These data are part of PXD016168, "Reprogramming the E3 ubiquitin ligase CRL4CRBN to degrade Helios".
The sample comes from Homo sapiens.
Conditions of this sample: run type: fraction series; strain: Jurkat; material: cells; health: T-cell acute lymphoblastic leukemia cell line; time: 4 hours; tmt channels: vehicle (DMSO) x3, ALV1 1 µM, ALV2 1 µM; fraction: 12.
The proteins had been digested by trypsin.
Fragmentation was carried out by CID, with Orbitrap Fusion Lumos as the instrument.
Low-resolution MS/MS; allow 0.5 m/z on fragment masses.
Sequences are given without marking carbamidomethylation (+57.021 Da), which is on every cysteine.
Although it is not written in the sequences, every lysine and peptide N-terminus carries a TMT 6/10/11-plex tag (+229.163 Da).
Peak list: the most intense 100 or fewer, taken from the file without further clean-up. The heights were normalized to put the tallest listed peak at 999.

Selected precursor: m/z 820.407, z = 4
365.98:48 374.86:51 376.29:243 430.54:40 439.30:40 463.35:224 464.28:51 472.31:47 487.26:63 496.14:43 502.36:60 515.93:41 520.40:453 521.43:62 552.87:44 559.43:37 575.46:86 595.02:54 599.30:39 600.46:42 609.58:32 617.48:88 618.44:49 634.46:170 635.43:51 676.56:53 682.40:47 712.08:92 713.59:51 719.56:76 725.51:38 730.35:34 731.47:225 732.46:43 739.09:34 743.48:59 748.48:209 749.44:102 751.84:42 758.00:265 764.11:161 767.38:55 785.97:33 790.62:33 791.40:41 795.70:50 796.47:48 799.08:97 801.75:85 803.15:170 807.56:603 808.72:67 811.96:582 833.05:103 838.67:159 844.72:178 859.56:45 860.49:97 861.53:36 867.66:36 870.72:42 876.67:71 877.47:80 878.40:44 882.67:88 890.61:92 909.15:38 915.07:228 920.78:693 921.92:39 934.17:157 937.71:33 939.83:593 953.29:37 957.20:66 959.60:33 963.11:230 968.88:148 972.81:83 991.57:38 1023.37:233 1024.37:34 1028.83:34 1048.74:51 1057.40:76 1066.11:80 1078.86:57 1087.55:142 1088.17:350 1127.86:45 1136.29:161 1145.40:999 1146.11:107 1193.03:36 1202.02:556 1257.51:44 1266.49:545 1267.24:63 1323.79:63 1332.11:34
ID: LESPSFTGTGDTEIAHATEDLENNGSK, secure, 99%
Mods: only the fixed ones
Formula: C133[13C]8H222N34[15N]2O53
Calculated monoisotopic mass: 3277.5992 Da
Share of listed intensity explained: 44%
Backbone bonds with an ion: 18 of 26
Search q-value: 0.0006
Species: Homo sapiens
Neutral mass: 3277.599 Da
Stretches of unproven order: L1-E2, P4-S5, G10-T12, E13-I14, A15-A17, E19-D20
Ion assignments: y1+ = 376.29, y2+ = 463.35, y2+ iso1 = 464.28, b2+ = 472.31, y3-H2O+ = 502.36, y3+ = 520.40, y3+ iso1 = 521.43, b3+ = 559.43, b9++ = 575.46, y4-NH3+ = 617.48, y4+ = 634.46, y4+ iso1 = 635.43, b12++ = 712.08, y5-NH3+ = 731.47, y5-NH3+ iso1 = 732.46, b5+ = 743.48, y5+ = 748.48, y5+ iso1 = 749.44, y13-H2O++ = 799.08, b14++ = 833.05, y6-NH3+ = 860.49, y6-NH3+ iso1 = 861.53, y6+ = 877.47, y6+ iso1 = 878.40, b6+ = 890.61, b17++ = 972.81, b7+ = 991.57, b18++ = 1023.37, b8+ = 1048.74, b19++ or y8-H2O+ = 1087.55, b20-H2O++ or y20-NH3++ = 1136.29, b20++ = 1145.40, b21++ = 1202.02, b22++ = 1266.49